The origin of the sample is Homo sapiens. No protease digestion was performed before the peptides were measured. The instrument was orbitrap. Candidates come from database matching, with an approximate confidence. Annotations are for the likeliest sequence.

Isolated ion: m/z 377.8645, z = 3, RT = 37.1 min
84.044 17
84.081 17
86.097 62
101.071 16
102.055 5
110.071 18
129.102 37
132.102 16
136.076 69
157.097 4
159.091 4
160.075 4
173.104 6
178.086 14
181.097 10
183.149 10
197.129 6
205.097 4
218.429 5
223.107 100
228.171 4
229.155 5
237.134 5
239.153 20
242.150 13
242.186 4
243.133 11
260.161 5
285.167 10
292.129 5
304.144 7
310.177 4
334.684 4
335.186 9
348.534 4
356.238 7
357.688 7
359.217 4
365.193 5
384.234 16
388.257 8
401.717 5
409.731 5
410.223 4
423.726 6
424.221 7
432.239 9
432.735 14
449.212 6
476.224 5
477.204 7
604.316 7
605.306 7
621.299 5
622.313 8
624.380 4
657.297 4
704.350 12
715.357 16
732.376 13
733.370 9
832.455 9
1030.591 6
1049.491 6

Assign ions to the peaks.
132.102 (y_1 +L); 260.161 (y_2 +Q); 388.257 (y_3 +K); 624.380 (y_5 +HV); 242.150 (y_2-18); 243.133 (y_2-17); 432.239 (y_7-18^2); 432.735 (y_7-17^2); 223.107 (a_2); 228.171 (internal VK); 237.134 (internal HV); 292.129 (internal YQ); 84.044 (Imm-E-18); 84.081 (Imm-K-17); 86.097 (Imm-L/I); 101.071 (Imm-Q); 102.055 (Imm-E); 110.071 (Imm-H); 136.076 (Imm-Y)

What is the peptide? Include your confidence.
SYQEHVKQL
Reliability: 0.99